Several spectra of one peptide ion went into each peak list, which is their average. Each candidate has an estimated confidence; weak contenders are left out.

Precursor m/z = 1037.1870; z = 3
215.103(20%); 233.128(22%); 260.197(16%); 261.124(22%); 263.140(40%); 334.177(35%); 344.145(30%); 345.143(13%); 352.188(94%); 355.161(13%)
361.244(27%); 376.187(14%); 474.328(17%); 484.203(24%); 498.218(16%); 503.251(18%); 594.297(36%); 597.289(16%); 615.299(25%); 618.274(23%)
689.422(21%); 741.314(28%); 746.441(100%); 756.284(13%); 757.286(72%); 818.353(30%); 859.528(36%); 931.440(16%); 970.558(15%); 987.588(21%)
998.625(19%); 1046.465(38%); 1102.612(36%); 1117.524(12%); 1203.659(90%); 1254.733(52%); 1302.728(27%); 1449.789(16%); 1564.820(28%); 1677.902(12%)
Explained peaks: 215.103 -> b2, 233.128 -> int(PY-28), 260.197 -> y2, 261.124 -> int(PY), 344.145 -> b3, 345.143 -> int(TDQ), 361.244 -> y3, 376.187 -> int(IDF), 474.328 -> y4, 503.251 -> int(PYLE), 597.289 -> b6-18, 615.299 -> b6, 618.274 -> int(PYLED), 689.422 -> y6, 746.441 -> y7, 859.528 -> y8, 970.558 -> y9-17, 987.588 -> y9, 1102.612 -> y10, 1203.659 -> y11, 1302.728 -> y12, 1449.789 -> y13, 1564.820 -> y14, 1677.902 -> y15
Proposed peptide: VDELSAPYLEDAEIDFVTDQLGSQLTLK
Confidence: almost certain
Next best: none
Chemical formula: C138H217N31O50 | Theoretical neutral mass: 3108.5391 Da | Intensity explained: 55% | Bond coverage: 16 of 27 | Protein: Fe/S biogenesis protein NfuA (nfuA, P63020) | Location: 65-92 | Protein's organism: Escherichia coli | Stretches of unproven order: V1-D2, L4-A6, P7-E13, S23-Q24, L27-K28

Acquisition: Source organism: Escherichia coli. MS/MS fragmentation: HCD.